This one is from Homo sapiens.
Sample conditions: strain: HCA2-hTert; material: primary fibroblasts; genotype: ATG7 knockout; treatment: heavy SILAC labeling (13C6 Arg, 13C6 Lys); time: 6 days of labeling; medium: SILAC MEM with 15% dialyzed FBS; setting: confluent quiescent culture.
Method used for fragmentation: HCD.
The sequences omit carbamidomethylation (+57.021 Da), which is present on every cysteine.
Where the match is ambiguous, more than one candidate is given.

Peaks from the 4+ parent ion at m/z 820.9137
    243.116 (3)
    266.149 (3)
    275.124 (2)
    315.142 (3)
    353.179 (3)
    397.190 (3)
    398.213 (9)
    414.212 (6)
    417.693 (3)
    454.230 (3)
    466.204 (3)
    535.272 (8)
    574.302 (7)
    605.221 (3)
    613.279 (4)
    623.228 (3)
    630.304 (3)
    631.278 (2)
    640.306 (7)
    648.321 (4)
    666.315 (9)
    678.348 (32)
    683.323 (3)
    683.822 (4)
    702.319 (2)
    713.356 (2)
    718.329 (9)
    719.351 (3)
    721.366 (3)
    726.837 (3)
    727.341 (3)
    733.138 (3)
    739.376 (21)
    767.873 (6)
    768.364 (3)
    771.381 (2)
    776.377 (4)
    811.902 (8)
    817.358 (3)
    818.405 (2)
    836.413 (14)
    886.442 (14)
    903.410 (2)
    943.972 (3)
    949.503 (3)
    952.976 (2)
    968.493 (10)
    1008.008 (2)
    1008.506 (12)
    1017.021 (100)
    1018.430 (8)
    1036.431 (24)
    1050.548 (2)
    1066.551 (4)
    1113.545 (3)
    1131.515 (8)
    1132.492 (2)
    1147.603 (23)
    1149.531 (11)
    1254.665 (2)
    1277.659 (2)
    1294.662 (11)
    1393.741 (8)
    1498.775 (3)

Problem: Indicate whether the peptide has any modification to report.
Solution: Modifications to report: none.

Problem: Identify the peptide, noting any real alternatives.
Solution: QWVSFADSDIVPPASTWVFPTLGIMHHNK
Certainty: confident

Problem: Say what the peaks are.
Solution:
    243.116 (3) [n/a]
    266.149 (3) [internal-PPA]
    275.124 (2) [internal-HH]
    315.142 (3) [b2+]
    353.179 (3) [internal-PPAS]
    397.190 (3) [b3-NH3+]
    398.213 (9) [y3+]
    414.212 (6) [b3+]
    417.693 (3) [n/a]
    454.230 (3) [internal-PPAST]
    466.204 (3) [n/a]
    535.272 (8) [y4+]
    574.302 (7) [y10++]
    605.221 (3) [n/a]
    613.279 (4) [n/a]
    623.228 (3) [n/a]
    630.304 (3) [b5-H2O+]
    631.278 (2) [b5-NH3+]
    640.306 (7) [internal-PPASTW]
    648.321 (4) [b5+]
    666.315 (9) [y5+]
    678.348 (32) [y18+++]
    683.323 (3) [n/a]
    683.822 (4) [n/a]
    702.319 (2) [b6-NH3+]
    713.356 (2) [n/a]
    718.329 (9) [n/a]
    719.351 (3) [b6+]
    721.366 (3) [n/a]
    726.837 (3) [n/a]
    727.341 (3) [n/a]
    733.138 (3) [n/a]
    739.376 (21) [n/a]
    767.873 (6) [n/a]
    768.364 (3) [n/a]
    771.381 (2) [n/a]
    776.377 (4) [n/a]
    811.902 (8) [n/a]
    817.358 (3) [b7-NH3+]
    818.405 (2) [n/a]
    836.413 (14) [y7+]
    886.442 (14) [n/a]
    903.410 (2) [b8-H2O+]
    943.972 (3) [n/a]
    949.503 (3) [y8+]
    952.976 (2) [n/a]
    968.493 (10) [y17++]
    1008.008 (2) [y18-H2O++]
    1008.506 (12) [y18-NH3++]
    1017.021 (100) [y18++]
    1018.430 (8) [b9-H2O+]
    1036.431 (24) [b9+]
    1050.548 (2) [y9+]
    1066.551 (4) [y19++]
    1113.545 (3) [n/a]
    1131.515 (8) [b10-H2O+]
    1132.492 (2) [b10-NH3+]
    1147.603 (23) [y10+]
    1149.531 (11) [b10+]
    1254.665 (2) [n/a]
    1277.659 (2) [y11-NH3+]
    1294.662 (11) [y11+]
    1393.741 (8) [y12+]
    1498.775 (3) [n/a]

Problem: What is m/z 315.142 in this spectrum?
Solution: The peak at m/z 315.142 comes from b2+, that is, the first 2 residues (QW), charge 1+.